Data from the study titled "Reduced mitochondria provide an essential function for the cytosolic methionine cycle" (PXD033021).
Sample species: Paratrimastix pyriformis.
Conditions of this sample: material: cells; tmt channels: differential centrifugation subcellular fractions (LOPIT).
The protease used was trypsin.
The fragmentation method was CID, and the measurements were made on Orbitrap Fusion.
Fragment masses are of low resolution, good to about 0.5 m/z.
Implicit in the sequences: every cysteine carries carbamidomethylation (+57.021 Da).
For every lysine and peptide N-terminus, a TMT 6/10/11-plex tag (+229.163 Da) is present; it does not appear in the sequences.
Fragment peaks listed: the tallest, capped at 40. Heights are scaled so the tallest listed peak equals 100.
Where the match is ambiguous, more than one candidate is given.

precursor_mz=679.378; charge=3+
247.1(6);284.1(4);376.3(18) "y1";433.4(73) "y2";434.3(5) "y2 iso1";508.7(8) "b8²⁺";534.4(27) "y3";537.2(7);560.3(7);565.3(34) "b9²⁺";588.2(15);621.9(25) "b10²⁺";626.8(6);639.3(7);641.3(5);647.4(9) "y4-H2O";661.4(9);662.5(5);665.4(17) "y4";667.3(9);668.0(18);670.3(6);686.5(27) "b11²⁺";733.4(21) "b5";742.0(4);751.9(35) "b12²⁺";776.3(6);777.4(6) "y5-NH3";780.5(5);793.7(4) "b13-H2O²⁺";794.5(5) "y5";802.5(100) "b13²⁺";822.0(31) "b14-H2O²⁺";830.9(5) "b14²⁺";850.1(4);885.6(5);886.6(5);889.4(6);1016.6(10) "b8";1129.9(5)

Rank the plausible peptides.
LSATMPADILEMTGK (confidence 0.99)

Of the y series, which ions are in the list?
y1, y2, y3, y4 and y5.

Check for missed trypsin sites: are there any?
None were missed.

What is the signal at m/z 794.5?
The ion at m/z 794.5 is y5, corresponding to the last 5 residues (EMTGK), charge 1+.